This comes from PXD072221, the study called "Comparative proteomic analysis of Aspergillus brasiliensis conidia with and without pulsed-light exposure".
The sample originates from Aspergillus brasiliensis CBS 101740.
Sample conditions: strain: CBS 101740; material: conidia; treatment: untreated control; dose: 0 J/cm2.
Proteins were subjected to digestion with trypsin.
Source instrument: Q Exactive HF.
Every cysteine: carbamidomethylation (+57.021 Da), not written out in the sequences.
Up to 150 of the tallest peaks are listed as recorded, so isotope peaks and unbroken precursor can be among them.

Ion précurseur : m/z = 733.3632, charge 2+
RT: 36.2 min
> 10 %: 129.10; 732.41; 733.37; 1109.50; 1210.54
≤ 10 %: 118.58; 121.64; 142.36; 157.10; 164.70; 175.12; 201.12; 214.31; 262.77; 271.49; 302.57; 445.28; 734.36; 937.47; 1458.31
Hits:
  GVVTGDYAEEGLQK: probable
Modifications: none; Calculated mass: 1464.7096 Da; Mass error: +1.5 ppm; Explained intensity: 28%; Taxon: Aspergillus brasiliensis; Precursor neutral mass: 1464.712 Da; Order not fixed by the main ion series: G1-V2, G5-D6, Y7-E10, G11-K14
Assigned peaks: 129.10 = a2; 157.10 = b2; 201.12 = int. VT; 445.28 = y4; 937.47 = y8; 1109.50 = y10; 1210.54 = y11